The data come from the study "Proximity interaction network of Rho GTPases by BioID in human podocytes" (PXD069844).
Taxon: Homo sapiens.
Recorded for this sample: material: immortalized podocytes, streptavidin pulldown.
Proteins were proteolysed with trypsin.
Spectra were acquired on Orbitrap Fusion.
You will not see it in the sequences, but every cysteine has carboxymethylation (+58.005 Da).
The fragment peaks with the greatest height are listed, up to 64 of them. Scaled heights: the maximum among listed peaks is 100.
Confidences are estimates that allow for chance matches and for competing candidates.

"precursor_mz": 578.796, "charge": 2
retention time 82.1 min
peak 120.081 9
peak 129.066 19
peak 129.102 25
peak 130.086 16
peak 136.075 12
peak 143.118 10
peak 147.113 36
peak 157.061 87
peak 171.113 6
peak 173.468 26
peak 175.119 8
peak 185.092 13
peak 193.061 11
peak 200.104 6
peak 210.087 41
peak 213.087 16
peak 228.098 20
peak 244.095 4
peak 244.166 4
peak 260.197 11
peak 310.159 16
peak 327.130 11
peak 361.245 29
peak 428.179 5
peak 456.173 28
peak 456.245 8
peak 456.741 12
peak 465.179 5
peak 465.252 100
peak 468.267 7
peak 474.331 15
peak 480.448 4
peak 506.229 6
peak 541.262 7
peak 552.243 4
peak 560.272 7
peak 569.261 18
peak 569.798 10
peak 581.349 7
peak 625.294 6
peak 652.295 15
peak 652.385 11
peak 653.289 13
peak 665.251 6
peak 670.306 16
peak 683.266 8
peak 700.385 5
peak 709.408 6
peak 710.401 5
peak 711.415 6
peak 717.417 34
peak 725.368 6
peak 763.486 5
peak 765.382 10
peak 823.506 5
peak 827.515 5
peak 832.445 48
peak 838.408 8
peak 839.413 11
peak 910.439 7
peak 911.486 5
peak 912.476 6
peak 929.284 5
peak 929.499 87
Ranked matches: {"[Formyl]-QAPDNEITIK": 0.85}
PTMs: formylation on the N-terminus
Formula: C49H81N13O19
Monoisotopic mass: 1155.5772 Da
Cleavages seen: 8 of 9
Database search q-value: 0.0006
From protein: Cell growth-regulating nucleolar protein (LYAR, Q9NX58)
Residues whose order the peaks leave open: N5-E6
Explained peaks: 129.07: a1+, 129.10: y1-H2O+, 130.09: y1-NH3+, 147.11: y1+, 157.06: b1+, 185.09: internal-PD-CO, 200.10: a2+, 210.09: b2-H2O+, 213.09: internal-PD, 228.10: b2+, 244.10: internal-NE, 260.20: y2+, 327.13: internal-PDN, 361.25: y3+, 456.17: internal-PDNE, 456.25: y8-H2O++, 456.74: y8-NH3++, 465.25: y8++, 474.33: y4+, 569.26: internal-PDNEI, 569.80: precursor-H2O++, 665.25: b6-H2O+, 670.31: internal-PDNEIT, 683.27: b6+, 700.39: y6-NH3+, 717.42: y6+, 832.45: y7+, 911.49: y8-H2O+, 912.48: y8-NH3+, 929.50: y8+